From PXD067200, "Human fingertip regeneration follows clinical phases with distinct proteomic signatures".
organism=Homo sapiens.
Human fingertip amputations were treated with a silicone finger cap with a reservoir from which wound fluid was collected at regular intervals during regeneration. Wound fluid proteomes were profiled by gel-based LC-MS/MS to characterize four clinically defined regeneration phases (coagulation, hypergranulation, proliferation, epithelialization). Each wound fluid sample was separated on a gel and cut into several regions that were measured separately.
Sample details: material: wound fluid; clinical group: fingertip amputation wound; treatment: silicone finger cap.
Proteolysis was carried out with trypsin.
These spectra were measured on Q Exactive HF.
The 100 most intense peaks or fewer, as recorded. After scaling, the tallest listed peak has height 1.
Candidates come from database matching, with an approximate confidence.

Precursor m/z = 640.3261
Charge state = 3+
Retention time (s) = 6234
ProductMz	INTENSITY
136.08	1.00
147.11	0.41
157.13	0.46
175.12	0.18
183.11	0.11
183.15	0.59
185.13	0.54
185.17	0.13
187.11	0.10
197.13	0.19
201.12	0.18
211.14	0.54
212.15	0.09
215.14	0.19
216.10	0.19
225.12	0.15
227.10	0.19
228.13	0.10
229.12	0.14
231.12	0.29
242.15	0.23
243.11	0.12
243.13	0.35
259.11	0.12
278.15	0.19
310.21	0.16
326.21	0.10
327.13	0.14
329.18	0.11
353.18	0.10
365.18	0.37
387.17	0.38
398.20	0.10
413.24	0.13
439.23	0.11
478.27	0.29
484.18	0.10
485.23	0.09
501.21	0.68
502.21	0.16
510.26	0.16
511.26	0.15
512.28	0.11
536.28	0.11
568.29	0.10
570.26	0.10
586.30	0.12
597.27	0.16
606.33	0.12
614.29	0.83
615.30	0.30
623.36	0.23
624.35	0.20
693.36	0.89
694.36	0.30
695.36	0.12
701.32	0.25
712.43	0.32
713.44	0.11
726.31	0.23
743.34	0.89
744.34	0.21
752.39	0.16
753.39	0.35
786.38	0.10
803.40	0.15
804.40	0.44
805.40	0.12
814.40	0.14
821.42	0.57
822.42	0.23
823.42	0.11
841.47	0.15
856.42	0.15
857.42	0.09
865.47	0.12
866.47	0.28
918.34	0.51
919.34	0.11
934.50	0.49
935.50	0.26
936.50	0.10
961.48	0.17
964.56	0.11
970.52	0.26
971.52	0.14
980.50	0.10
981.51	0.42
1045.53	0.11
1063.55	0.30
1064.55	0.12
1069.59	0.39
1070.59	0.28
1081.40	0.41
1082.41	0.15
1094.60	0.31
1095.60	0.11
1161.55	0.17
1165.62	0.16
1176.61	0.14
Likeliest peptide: [Delta:H(2)C(2)]-TMQNLEIELQSQLSMK, moderate, 65%
Precursor neutral mass: 1917.956 Da
Peak labels:
| m/z | ion |
|---|---|
| 743.34 | b6 |
| 693.36 | y6 |
| 614.29 | b5 |
| 501.21 | b4 |
| 821.42 | y7 |
| 934.50 | y8 |
| 804.40 | y7-NH3 |
| 147.11 | y1 |
| 387.17 | b3 |
| 365.18 | y3 |
| 1063.55 | y9 |
| 615.30 | b5 isotope |
| 694.36 | y6 isotope |
| 231.12 | a2 |
| 478.27 | y4 |
| 935.50 | y8 isotope |
| 822.42 | y7 isotope |
| 726.31 | b6-NH3 |
| 744.34 | b6 isotope |
| 278.15 | y2 |
| 502.21 | b4 isotope |
| 597.27 | b5-NH3 |
| 856.42 | b7 |
| 803.40 | y7-H2O |
| 1064.55 | y9 isotope |
| 695.36 | y6 2nd isotope |
| 606.33 | y5 |
| 259.11 | b2 |
| 805.40 | y7-NH3 isotope |
| 586.30 | a5 |
| 823.42 | y7 2nd isotope |
| 1045.53 | y9-H2O |
| 329.18 | internal LQS |
| 484.18 | b4-NH3 |
| 936.50 | y8 2nd isotope |
| 857.42 | b7 isotope |
| 485.23 | internal QNLE |